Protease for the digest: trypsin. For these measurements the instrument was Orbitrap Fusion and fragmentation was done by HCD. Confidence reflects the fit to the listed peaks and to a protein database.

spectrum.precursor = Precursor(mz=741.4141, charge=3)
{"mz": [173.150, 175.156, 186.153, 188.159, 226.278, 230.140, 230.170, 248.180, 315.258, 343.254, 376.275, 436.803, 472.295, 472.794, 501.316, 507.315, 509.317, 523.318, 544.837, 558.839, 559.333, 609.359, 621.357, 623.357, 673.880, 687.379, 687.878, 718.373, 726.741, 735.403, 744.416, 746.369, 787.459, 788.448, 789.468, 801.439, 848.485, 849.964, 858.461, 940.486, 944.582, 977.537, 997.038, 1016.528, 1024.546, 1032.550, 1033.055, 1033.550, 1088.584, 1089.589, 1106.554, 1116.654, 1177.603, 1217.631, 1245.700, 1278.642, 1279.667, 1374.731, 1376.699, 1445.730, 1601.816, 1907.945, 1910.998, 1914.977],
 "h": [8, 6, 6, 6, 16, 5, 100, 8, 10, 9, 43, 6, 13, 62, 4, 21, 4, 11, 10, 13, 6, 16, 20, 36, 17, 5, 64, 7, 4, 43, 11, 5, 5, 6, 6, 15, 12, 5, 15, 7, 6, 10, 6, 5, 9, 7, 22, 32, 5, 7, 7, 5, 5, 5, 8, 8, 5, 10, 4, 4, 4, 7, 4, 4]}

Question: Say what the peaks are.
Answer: 230.17 is whole tag, 687.88 is b8(2+), 472.79 is b4(2+), 735.40 is y4, 376.28 is y1, 623.36 is b7(2+), 507.32 is y2, 621.36 is y3, 801.44 is b10(2+), 858.46 is b11(2+), 558.84 is b6(2+), 472.30 is b2, 848.49 is y5, 744.42 is b9(2+), 523.32 is b5(2+), 315.26 is a1, 977.54 is y6, 1374.73 is b8, 343.25 is b1, 1245.70 is b7, 1278.64 is y9, 1106.55 is y7, 940.49 is y12(2+), 718.37 is y4-NH3, 944.58 is b4, 1177.60 is y8, 1116.65 is b6

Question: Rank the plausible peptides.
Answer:
#1 (tmt)-IEK(tmt)DTAEEINNMK(tmt), near certain, 99%

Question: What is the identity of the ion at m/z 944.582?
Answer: m/z 944.582: b4, the first 4 residues (IEKD), charge 1+.

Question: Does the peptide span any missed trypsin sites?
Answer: The chain stayed uncut after K3, which makes 1.

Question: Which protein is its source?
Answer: BRCA1-associated protein (BRAP, Q7Z569), residues 430 to 442.

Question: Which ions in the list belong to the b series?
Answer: b1, b2, b4, b5, b6, b7, b8, b9, b10 and b11.